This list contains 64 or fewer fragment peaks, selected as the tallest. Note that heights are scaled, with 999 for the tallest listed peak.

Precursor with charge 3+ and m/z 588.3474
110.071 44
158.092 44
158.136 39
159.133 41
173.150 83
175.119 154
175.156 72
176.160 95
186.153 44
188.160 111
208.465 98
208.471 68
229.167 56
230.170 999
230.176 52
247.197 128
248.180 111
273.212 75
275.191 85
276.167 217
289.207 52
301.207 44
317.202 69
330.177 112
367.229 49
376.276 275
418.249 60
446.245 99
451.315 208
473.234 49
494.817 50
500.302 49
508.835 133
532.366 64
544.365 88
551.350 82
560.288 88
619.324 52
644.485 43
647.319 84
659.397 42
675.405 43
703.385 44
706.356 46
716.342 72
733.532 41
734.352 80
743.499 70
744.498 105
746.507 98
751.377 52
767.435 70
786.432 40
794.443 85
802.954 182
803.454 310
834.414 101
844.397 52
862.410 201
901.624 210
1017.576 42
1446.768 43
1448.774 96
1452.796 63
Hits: {"(tmt)-SENSSQPAK(tmt)K(tmt)": "99%"}
Mods: a TMT 6/10/11-plex tag on the N-terminus, a TMT 6/10/11-plex tag on K9 and a TMT 6/10/11-plex tag on K10
Calculated mass: 1762.0193 Da
Intensity explained: 43%
Cleavages seen: 8 of 9
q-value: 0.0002
Source protein: 28S rRNA (cytosine(4447)-C(5))-methyltransferase (NOP2, P46087)
Taxon: Homo sapiens
Residues the ladder does not order: P7-A8
Assignments: 230.17: whole tag, 289.21: a1+, 317.20: b1+, 376.28: y1+, 418.25: a2+, 446.25: b2+, 451.32: y4++, 560.29: b3+, 619.32: a4+, 647.32: b4+, 659.40: y8++, 706.36: a5+, 716.34: b5-H2O+, 733.53: y2+, 734.35: b5+, 834.41: a6+, 844.40: b6-H2O+, 862.41: b6+, 901.62: y4+

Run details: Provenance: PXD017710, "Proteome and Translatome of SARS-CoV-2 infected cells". This one is from Homo sapiens. Conditions of this sample: run type: fraction series; material: cells; fraction: 5. Peptides were produced with trypsin as the protease. Run on Q Exactive HF, fragmented with HCD.